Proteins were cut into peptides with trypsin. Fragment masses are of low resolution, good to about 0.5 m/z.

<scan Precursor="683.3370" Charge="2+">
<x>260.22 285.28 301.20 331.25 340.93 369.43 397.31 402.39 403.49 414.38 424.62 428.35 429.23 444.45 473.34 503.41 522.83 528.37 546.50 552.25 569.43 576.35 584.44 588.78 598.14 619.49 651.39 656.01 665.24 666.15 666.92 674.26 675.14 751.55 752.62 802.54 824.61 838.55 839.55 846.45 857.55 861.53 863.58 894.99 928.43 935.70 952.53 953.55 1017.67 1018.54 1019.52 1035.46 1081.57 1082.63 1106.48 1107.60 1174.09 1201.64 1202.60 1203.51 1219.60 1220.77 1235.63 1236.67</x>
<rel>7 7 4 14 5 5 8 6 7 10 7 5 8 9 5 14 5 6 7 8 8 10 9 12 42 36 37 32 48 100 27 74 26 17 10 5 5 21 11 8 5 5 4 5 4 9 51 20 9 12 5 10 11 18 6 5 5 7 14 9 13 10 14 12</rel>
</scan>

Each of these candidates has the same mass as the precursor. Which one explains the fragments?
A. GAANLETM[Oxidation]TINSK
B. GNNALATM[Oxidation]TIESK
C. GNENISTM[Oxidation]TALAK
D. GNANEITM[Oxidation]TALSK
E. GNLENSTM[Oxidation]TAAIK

Answer: E

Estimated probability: 0.99
Fragment assignments: 260.22 -> y2, 285.28 -> b3, 331.25 -> y3, 397.31 -> b4-NH3, 402.39 -> y4, 414.38 -> b4, 503.41 -> y5, 528.37 -> b5, 598.14 -> y11²⁺, 674.26 -> precursor-H2O²⁺, 751.55 -> y7, 752.62 -> y7 iso1, 838.55 -> y8, 839.55 -> y8 iso1, 846.45 -> b8-NH3, 952.53 -> y9, 953.55 -> y9 iso1, 1018.54 -> b10-NH3, 1019.52 -> b10-NH3 iso1, 1035.46 -> b10, 1081.57 -> y10, 1106.48 -> b11, 1107.60 -> b11 iso1, 1201.64 -> b12-H2O, 1202.60 -> b12-NH3, 1203.51 -> b12-NH3 iso1, 1219.60 -> b12, 1220.77 -> b12 iso1